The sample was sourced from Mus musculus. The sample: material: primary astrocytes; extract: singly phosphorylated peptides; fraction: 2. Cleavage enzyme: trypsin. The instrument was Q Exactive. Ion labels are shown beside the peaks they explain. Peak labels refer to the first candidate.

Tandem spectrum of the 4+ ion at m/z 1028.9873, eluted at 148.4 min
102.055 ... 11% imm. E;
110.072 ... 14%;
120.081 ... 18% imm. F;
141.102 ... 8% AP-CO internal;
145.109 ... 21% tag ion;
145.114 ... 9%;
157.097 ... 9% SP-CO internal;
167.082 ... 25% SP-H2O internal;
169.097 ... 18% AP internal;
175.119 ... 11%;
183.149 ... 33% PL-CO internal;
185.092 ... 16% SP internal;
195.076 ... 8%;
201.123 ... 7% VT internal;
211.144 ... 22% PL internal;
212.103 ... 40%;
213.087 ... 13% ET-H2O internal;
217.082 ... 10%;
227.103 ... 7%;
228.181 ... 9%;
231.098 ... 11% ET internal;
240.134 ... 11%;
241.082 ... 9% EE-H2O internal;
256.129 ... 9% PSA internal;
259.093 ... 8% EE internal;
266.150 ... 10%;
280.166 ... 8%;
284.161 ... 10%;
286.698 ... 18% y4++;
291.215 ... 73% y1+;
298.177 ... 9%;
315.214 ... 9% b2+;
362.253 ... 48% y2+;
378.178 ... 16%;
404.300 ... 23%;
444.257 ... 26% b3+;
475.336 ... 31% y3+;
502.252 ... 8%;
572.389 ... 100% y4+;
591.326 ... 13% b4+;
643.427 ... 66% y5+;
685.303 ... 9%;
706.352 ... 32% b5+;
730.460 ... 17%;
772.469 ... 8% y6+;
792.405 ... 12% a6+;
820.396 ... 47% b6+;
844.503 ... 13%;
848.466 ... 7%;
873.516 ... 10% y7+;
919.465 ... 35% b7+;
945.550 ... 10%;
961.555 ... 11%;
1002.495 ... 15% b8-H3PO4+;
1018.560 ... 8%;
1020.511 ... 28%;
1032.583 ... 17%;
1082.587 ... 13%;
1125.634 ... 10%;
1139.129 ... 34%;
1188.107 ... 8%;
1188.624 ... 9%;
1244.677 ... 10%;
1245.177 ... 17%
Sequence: [+144.1021]-VAEFN[+0.9840]NVT[+79.9663]PLS[+79.9663]EEEVTSVK[+144.1021]DMSPSAETEAPLAK[+144.1021] [90%]
Chemical formula: C163[13C]9H280N39[15N]3O67P2S; Calculated mass: 4111.9203 Da; Share of listed intensity explained: 65%; Protein: Microtubule-associated protein 4 (Map4, P27546); Residues: 496-528; Measured neutral mass: 4111.920 Da